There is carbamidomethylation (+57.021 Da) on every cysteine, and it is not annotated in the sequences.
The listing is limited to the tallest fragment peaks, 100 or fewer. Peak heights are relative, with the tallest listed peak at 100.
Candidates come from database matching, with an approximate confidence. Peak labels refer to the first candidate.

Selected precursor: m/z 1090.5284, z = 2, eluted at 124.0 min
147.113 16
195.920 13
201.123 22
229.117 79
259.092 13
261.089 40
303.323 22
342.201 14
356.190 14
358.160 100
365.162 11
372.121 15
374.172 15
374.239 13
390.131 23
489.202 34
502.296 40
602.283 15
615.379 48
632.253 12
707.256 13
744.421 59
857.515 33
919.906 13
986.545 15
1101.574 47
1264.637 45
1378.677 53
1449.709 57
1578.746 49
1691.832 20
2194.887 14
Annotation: none made
Peptide matches: unknown
Neutral mass: 2179.042 Da

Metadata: Sample conditions: organism: microbial mat metagenome (Epsilon- and Gammaproteobacteria); material: filamentous microbial biofilm; setting: shallow-water marine gas vent, about 3 m depth; extract: total protein, Laemmli buffer and urea, in-gel trypsin digest; method: label-free nanoLC-MS/MS, C18, Q Exactive HF, data-dependent acquisition. The peptides result from digestion with trypsin.